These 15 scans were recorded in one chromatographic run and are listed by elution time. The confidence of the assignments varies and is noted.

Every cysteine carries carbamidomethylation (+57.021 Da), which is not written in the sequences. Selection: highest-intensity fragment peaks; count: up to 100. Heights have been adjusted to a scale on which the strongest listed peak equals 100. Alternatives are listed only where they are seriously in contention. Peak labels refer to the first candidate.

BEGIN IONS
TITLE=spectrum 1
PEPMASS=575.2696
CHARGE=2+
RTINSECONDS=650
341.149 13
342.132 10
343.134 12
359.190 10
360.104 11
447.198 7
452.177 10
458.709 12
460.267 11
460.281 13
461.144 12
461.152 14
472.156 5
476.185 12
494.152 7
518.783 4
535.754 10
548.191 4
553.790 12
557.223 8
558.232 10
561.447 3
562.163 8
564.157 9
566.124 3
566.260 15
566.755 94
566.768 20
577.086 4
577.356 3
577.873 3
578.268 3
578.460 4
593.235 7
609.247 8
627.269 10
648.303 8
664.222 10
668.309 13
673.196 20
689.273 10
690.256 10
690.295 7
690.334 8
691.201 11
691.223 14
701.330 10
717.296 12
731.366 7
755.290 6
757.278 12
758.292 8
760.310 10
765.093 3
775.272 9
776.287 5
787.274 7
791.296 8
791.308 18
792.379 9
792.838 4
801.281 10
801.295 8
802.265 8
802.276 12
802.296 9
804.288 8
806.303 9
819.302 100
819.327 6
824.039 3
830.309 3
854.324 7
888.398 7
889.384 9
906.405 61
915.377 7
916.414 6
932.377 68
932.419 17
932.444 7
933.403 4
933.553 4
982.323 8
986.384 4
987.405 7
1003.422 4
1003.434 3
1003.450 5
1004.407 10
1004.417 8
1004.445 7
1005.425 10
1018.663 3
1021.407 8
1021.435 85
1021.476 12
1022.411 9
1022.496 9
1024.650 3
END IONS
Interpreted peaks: 341.149 is b3-H2O | 342.132 is b3-NH3 | 360.104 is internal-DDE | 460.281 is y4 | 461.152 is internal-TDDE | 557.223 is b5-H2O | 566.260 is parent-H2O²⁺ | 566.755 is parent-NH3²⁺ | 690.256 is b6 | 690.334 is y6 | 791.308 is a7 | 801.295 is b7-H2O | 802.276 is b7-NH3 | 819.302 is b7 | 888.398 is y8-H2O | 889.384 is y8-NH3 | 906.405 is y8 | 932.377 is b8 | 986.384 is b9-NH3 | 1003.422 is b9 | 1004.407 is y9-NH3 | 1021.435 is y9
Putative peptide: KDDTDDEIAK
Confidence: 0.99
Mods: none; Measured neutral mass: 1148.525 Da

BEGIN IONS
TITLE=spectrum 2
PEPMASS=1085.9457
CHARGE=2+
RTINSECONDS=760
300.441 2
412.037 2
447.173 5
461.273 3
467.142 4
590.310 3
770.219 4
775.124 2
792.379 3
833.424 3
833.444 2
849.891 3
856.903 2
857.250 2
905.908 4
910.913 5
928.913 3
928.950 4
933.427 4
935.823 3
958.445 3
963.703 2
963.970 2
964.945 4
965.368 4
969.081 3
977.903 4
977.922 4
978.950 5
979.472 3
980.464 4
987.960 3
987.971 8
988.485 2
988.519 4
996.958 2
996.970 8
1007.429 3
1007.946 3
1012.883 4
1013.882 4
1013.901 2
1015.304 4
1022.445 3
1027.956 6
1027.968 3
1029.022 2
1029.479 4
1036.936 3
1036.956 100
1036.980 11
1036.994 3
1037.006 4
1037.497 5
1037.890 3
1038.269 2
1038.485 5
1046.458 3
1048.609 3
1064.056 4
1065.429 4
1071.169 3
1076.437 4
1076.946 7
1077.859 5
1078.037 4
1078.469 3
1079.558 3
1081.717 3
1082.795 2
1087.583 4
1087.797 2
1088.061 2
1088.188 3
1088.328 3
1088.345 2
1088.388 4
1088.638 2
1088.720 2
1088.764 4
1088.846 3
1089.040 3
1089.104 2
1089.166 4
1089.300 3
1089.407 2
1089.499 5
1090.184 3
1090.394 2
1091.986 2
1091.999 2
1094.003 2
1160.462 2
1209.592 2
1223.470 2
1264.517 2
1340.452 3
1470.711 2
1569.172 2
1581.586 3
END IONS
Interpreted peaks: 461.273 is y4 | 590.310 is y5 | 770.219 is b6 | 833.444 is y7 | 857.250 is b7 | 928.913 is y16-H3PO4²⁺ | 977.903 is y16²⁺ | 1012.883 is b17²⁺ | 1036.956 is parent-H3PO4²⁺ | 1076.946 is parent-H2O²⁺ | 1209.592 is y10-H2O | 1581.586 is b13
Putative peptide: SEEEQS[Phospho]SSS[Phospho]VKKDETNVK
Confidence: 0.60
Could also be: SEEEQS[Phospho]SS[Phospho]SVKKDETNVK [0.15]; SEEEQSS[Phospho]SS[Phospho]VKKDETNVK [0.05]
Same sequence; the site is what is uncertain.
Measured neutral mass: 2169.877 Da

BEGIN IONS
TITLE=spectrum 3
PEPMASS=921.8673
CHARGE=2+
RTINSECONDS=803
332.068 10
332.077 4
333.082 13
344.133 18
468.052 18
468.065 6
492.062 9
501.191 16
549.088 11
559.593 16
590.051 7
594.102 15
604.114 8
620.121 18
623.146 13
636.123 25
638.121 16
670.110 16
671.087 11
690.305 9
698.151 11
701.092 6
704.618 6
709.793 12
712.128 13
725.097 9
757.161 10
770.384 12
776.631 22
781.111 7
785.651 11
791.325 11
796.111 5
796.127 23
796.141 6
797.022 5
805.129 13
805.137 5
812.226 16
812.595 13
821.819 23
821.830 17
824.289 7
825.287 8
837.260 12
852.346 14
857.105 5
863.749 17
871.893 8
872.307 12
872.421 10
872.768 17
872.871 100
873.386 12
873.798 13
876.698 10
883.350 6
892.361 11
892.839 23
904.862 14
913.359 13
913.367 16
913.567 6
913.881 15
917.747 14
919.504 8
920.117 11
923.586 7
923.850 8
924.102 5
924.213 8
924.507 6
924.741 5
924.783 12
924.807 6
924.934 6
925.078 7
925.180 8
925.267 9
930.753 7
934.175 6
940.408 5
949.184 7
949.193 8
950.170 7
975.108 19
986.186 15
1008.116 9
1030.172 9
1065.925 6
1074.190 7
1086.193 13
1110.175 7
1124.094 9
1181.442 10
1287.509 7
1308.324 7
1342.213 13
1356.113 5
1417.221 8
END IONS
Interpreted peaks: 501.191 is b5 | 821.819 is y13²⁺ | 824.289 is b7 | 872.871 is parent-H3PO4²⁺ | 1181.442 is b10
Putative peptide: AENGERS[Phospho]DLEEDNER
Confidence: 0.90
Mods: phosphorylation on S7; Measured neutral mass: 1841.720 Da

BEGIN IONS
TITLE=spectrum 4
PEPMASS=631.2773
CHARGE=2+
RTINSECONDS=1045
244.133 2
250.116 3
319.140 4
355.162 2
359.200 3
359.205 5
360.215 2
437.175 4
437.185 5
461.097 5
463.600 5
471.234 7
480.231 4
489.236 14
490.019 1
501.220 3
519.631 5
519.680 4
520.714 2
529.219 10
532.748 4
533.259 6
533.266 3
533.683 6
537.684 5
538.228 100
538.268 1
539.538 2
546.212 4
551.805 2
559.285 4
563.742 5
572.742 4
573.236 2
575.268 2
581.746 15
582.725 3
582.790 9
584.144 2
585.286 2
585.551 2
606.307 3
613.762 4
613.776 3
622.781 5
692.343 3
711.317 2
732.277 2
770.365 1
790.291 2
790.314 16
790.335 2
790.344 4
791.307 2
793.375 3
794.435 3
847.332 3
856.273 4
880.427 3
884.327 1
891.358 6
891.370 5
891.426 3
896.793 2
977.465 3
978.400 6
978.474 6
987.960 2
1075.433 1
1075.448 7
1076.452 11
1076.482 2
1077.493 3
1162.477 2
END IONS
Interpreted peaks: 359.205 is y3 | 437.175 is y7-H2O²⁺ | 489.236 is y9-H3PO4²⁺ | 529.219 is y9-H2O²⁺ | 532.748 is y10-H3PO4²⁺ | 538.228 is y9²⁺ | 572.742 is y10-H2O²⁺ | 573.236 is y10-NH3²⁺ | 581.746 is y10²⁺ | 692.343 is y6-H3PO4 | 790.314 is y6 | 793.375 is y7-H3PO4 | 880.427 is y8-H3PO4 | 891.358 is y7 | 977.465 is y9-H3PO4 | 978.400 is y8 | 1075.448 is y9 | 1162.477 is y10
Putative peptide: VSPSTSYT[Phospho]PSR
Confidence: 0.65
Could also be: VSPSTS[Phospho]YTPSR [0.35]
Same sequence; the site is what is uncertain.
Measured neutral mass: 1260.540 Da

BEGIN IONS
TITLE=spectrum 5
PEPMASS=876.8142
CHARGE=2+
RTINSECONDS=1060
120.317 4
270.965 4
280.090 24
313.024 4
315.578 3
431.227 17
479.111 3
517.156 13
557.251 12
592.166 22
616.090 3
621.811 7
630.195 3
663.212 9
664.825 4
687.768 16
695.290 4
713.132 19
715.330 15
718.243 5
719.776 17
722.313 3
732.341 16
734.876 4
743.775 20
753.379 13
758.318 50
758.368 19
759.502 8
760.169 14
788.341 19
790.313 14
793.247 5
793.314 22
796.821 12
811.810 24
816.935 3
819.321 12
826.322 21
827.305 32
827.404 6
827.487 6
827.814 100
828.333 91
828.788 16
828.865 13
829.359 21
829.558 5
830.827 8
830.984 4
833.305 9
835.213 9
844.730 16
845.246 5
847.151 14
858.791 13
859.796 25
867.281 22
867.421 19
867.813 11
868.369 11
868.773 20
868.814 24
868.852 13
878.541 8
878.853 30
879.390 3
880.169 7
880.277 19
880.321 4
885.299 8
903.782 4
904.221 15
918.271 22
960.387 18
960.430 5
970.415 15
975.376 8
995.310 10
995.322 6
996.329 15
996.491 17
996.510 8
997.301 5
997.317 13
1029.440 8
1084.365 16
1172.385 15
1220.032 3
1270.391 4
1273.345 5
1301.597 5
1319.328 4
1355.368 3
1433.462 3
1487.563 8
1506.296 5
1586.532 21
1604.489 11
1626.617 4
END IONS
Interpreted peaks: 758.318 is y6 | 793.247 is b6 | 827.814 is parent-H3PO4²⁺ | 867.813 is parent-H2O²⁺ | 880.277 is b7 | 960.387 is y8 | 995.310 is b8
Putative peptide: Y[Phospho]HGHSMSDPGVSY[Phospho]R
Confidence: 0.45
Could also be: YHGHS[Phospho]MSDPGVSY[Phospho]R [0.10]
Same sequence; the site is what is uncertain.
Measured neutral mass: 1751.614 Da

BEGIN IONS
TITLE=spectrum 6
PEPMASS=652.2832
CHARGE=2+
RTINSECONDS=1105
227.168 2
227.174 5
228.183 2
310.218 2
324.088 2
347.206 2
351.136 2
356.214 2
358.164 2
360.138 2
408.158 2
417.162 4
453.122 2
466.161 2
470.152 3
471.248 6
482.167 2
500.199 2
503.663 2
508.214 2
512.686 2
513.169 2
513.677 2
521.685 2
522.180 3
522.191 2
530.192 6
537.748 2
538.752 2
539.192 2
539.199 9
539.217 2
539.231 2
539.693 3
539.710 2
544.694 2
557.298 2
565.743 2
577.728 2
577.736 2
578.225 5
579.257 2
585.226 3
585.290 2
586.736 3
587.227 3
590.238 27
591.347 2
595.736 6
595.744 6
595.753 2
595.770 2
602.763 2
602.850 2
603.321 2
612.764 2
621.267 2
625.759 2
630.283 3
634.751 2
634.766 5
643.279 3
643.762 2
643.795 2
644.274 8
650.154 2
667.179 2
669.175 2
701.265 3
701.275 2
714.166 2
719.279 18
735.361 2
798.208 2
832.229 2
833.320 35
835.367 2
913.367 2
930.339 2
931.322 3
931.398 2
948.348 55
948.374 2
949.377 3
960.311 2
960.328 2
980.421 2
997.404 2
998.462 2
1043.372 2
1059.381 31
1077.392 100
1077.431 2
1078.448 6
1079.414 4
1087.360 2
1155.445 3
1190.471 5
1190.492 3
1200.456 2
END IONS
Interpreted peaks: 227.174 is b2 | 347.206 is y3 | 351.136 is y5-H2O²⁺ | 356.214 is b3 | 358.164 is internal-IED | 360.138 is y5²⁺ | 408.158 is y6-H2O²⁺ | 417.162 is y6²⁺ | 466.161 is y7-NH3²⁺ | 471.248 is b4 | 530.192 is y8-H2O²⁺ | 539.199 is y8²⁺ | 557.298 is a5 | 585.290 is b5 | 586.736 is y9-H2O²⁺ | 587.227 is y9-NH3²⁺ | 590.238 is y4 | 595.744 is y9²⁺ | 643.279 is parent-H2O²⁺ | 643.762 is parent-NH3²⁺ | 701.265 is y5-H2O | 719.279 is y5 | 833.320 is y6 | 930.339 is y7-H2O | 931.322 is y7-NH3 | 948.348 is y7 | 1059.381 is y8-H2O | 1077.392 is y8 | 1190.471 is y9
Putative peptide: LIEDNEY[Phospho]TAR
Confidence: 0.99
Mods: phosphorylation on Y7; Measured neutral mass: 1302.552 Da

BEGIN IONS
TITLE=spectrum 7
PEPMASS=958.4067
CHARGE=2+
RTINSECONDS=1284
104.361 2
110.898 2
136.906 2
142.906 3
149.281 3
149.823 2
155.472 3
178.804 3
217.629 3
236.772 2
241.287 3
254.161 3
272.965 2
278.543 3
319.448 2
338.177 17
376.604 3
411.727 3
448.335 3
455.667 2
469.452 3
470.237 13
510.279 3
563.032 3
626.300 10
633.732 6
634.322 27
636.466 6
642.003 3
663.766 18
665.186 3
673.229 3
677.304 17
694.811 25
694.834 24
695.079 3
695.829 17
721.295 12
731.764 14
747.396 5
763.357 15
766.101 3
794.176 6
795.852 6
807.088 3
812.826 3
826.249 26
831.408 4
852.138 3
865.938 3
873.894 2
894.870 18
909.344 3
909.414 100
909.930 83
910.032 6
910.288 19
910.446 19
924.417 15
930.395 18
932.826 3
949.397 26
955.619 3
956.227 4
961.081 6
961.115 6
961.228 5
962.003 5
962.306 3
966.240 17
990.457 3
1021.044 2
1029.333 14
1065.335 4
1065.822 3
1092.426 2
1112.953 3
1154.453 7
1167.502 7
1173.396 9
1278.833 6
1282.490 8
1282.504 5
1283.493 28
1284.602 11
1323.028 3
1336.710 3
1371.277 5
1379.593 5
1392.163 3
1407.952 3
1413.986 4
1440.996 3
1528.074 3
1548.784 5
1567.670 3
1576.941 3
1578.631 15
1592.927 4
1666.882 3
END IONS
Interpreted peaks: 338.177 is b3 | 626.300 is b6 | 634.322 is y5 | 763.357 is y6 | 812.826 is b15-NH3²⁺ | 909.414 is parent-H3PO4²⁺ | 949.397 is parent-H2O²⁺ | 1282.490 is b12 | 1578.631 is y14
Putative peptide: HSLNSSS[Phospho]ASTTEPDFQK
Confidence: 0.35
Could also be: HSLNSSSAS[Phospho]TTEPDFQK [0.30]; HSLNSSSASTT[Phospho]EPDFQK [0.10]; HSLNSSSAST[Phospho]TEPDFQK [0.05]
Same sequence; the site is what is uncertain.
Measured neutral mass: 1914.799 Da

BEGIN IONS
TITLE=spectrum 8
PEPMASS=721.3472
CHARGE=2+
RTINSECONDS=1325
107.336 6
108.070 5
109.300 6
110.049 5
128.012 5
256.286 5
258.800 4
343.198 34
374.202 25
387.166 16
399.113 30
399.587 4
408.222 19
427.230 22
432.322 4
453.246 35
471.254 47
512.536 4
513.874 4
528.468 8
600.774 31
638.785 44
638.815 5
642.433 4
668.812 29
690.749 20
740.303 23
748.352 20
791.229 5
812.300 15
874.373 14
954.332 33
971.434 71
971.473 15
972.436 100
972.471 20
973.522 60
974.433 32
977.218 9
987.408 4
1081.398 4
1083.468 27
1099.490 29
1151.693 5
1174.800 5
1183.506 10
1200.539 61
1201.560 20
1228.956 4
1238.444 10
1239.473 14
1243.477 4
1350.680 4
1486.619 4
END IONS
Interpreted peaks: 343.198 is b3 | 453.246 is b4-H2O | 471.254 is b4 | 600.774 is y10²⁺ | 874.373 is y7 | 971.434 is y8 | 1099.490 is y9 | 1183.506 is y10-NH3 | 1200.539 is y10
Putative peptide: IQTQPGY[Phospho]ANTLR
Confidence: 0.90
Mods: phosphorylation on Y7; Measured neutral mass: 1440.680 Da

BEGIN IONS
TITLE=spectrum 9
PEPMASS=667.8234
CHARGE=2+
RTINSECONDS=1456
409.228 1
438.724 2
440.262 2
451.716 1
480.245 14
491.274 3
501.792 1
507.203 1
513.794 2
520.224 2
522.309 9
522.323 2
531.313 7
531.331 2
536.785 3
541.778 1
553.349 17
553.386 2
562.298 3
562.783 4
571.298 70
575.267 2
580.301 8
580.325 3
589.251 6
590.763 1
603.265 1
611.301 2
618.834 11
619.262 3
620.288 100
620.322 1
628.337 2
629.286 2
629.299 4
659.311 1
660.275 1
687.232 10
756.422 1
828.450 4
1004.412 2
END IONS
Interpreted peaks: 507.203 is b5 | 575.267 is y11²⁺ | 618.834 is parent-H3PO4²⁺ | 659.311 is parent-NH3²⁺ | 828.450 is y8 | 1004.412 is b10
Putative peptide: KGGPS[Phospho]PGDVEAIK
Confidence: 0.90
Mods: phosphorylation on S5; Measured neutral mass: 1333.632 Da

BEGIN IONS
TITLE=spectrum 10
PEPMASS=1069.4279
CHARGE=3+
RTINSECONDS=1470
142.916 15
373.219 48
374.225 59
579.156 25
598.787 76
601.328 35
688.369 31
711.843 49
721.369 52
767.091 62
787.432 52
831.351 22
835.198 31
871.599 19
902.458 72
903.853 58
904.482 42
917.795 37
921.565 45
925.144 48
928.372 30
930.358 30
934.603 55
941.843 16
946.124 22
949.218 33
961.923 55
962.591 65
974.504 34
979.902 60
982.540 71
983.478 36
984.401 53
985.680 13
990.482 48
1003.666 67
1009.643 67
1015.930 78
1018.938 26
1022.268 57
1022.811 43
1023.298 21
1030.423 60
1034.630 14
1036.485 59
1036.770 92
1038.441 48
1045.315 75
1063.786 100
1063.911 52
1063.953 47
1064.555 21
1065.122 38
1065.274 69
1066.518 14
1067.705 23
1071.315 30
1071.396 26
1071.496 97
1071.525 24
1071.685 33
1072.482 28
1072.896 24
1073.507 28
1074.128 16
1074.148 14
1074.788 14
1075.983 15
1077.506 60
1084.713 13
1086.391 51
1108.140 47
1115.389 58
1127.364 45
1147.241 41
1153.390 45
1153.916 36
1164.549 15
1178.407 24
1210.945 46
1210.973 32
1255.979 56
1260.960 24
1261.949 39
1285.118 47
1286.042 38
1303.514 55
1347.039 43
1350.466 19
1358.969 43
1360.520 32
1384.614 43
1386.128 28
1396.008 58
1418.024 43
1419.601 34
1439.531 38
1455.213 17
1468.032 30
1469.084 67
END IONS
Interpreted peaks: no ion series assigned
Putative peptide: unassigned
Measured neutral mass: 3205.262 Da

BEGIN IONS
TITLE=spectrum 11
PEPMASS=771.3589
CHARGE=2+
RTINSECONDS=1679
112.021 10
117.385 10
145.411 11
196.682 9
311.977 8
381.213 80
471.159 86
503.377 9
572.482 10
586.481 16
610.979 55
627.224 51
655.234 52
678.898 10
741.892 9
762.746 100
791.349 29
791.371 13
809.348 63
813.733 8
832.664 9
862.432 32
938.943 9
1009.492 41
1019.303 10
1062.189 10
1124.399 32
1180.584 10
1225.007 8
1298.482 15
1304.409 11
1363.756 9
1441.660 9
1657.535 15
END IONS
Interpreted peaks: 791.349 is b7-H2O | 809.348 is b7 | 862.432 is y8 | 1009.492 is y9
Putative peptide: FEAGQFEPSETTAK
Confidence: 0.60
Measured neutral mass: 1540.703 Da

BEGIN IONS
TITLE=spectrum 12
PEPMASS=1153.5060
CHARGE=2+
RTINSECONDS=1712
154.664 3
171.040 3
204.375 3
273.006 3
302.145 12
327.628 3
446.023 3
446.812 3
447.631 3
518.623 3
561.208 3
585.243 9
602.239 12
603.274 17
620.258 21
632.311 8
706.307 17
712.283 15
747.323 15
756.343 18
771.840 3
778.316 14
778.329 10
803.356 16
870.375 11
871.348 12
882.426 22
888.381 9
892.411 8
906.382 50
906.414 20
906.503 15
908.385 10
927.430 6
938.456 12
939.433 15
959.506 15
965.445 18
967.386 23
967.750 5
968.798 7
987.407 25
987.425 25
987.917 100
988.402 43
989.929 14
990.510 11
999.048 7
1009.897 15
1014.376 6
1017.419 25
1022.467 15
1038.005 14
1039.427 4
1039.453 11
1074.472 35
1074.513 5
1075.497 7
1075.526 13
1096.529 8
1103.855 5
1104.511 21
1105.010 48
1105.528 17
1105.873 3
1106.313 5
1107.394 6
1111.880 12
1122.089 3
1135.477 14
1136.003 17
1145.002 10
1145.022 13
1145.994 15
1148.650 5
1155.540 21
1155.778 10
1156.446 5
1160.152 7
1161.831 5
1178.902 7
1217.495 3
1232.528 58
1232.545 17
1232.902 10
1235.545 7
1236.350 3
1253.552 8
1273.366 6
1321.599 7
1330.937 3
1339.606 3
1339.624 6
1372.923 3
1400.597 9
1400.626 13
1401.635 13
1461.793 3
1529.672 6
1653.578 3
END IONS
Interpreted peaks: 602.239 is b7-H2O | 620.258 is b7 | 632.311 is y5 | 756.343 is y14-NH3²⁺ | 778.316 is b9 | 888.381 is b10-H2O | 906.382 is b10 | 967.386 is y8 | 1074.472 is b12 | 1104.511 is parent-H3PO4²⁺ | 1105.010 is parent-H3PO4²⁺ M+1 | 1135.477 is y10 | 1145.002 is parent-NH3²⁺ | 1232.528 is y11 | 1321.599 is b15-H2O | 1339.606 is b15 | 1400.626 is y13 | 1401.635 is y13 M+1
Putative peptide: EAASSSSGTQPAPPAPAS[Phospho]PWDSK
Confidence: 0.85
Mods: phosphorylation on S18; Measured neutral mass: 2304.997 Da

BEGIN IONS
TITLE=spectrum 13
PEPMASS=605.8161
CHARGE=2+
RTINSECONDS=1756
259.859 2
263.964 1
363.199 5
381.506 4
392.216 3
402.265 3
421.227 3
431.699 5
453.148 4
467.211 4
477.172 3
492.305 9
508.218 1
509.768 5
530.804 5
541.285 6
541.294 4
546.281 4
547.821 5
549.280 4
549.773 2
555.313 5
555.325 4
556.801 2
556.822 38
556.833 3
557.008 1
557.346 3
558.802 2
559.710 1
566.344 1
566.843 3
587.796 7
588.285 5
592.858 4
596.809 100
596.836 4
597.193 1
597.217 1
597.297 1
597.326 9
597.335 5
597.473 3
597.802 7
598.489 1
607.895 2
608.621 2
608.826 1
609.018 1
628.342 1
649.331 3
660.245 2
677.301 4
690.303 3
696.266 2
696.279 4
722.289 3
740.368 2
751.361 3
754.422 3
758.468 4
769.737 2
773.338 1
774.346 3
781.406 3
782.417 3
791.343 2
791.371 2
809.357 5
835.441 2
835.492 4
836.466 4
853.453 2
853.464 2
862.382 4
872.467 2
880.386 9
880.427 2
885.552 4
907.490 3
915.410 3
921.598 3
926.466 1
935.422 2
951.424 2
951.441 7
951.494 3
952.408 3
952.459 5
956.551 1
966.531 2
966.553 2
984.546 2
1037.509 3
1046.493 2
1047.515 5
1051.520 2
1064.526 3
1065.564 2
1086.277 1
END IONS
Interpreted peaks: 402.265 is y4 | 431.699 is b8-H2O²⁺ | 453.148 is b3 | 467.211 is b9-H2O²⁺ | 492.305 is y10-H3PO4²⁺ | 541.294 is y10²⁺ | 556.822 is parent-H3PO4²⁺ | 596.809 is parent-H2O²⁺ | 597.297 is parent-NH3²⁺ | 696.266 is b6 | 758.468 is y8 | 782.417 is b8-H3PO4 | 791.343 is b7-H2O | 809.357 is b7 | 853.453 is b9-H3PO4 | 862.382 is b8-H2O | 880.386 is b8 | 951.424 is b9 | 966.531 is b10-H3PO4 | 1046.493 is b10-H2O | 1064.526 is b10
Putative peptide: ERS[Phospho]GVSLAALK
Confidence: 0.95
Mods: phosphorylation on S3; Measured neutral mass: 1209.618 Da

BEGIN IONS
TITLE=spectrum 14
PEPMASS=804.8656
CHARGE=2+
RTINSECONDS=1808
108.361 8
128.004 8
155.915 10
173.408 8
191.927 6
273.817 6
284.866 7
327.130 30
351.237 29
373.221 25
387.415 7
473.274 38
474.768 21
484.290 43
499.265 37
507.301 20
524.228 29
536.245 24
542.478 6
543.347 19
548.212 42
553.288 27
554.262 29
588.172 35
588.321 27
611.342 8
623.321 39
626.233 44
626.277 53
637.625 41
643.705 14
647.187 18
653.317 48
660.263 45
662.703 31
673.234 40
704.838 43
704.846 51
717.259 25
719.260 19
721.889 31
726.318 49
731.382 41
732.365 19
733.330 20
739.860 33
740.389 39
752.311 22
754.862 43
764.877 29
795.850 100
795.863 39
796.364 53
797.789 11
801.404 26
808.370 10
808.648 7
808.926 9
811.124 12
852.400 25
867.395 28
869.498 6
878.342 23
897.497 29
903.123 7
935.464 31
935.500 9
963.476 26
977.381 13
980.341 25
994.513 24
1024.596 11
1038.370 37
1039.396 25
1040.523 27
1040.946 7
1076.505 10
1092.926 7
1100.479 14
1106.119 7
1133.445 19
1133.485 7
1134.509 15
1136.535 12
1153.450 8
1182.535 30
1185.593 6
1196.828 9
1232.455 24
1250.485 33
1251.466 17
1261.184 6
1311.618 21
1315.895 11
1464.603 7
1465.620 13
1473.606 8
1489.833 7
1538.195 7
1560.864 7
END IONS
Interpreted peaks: 536.245 is b4 | 731.382 is y6 | 795.850 is parent-H2O²⁺ | 878.342 is b6 | 1038.370 is b7 | 1232.455 is b9-H2O
Putative peptide: ERYSY[Phospho]VCPDLVK
Confidence: 0.65
Could also be: ERY[Phospho]SYVCPDLVK [0.10]
Same sequence; the site is what is uncertain.
Measured neutral mass: 1607.717 Da

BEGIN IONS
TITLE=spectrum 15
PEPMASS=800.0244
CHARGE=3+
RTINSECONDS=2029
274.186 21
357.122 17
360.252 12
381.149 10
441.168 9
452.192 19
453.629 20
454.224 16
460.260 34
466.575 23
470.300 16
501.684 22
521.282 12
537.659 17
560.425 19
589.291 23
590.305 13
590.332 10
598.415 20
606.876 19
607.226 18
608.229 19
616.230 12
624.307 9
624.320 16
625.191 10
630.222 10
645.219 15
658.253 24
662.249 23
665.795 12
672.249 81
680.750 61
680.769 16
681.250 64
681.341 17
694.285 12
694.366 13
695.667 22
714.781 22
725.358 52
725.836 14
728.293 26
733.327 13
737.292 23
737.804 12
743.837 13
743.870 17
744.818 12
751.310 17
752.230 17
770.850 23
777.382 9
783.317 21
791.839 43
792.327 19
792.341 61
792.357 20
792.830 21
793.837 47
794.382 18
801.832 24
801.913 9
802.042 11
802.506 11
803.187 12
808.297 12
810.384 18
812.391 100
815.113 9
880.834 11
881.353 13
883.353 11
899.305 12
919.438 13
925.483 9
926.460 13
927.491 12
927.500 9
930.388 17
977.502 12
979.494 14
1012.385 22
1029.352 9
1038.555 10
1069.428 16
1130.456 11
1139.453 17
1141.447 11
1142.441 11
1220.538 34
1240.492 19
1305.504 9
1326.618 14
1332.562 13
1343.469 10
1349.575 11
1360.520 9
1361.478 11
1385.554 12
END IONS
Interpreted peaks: 607.226 is b10-H2O²⁺ | 616.230 is b10²⁺ | 624.307 is y5 | 680.750 is b11²⁺ | 681.250 is b11²⁺ M+1 | 725.358 is y6 | 728.293 is b12-H2O²⁺ | 737.292 is b12²⁺ | 793.837 is b13²⁺ | 794.382 is y7-H2O | 812.391 is y7 | 925.483 is y8 | 1038.555 is y9 | 1343.469 is b11-NH3
Putative peptide: DGVNKDY[Phospho]EETELISTTANYR
Confidence: 0.90
Mods: phosphorylation on Y7; Measured neutral mass: 2397.051 Da

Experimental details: Taxonomy: Homo sapiens. The sample: strain: HEK293T; material: cell lysate; extract: TiO2 phosphopeptide enrichment. Proteins were proteolysed with trypsin.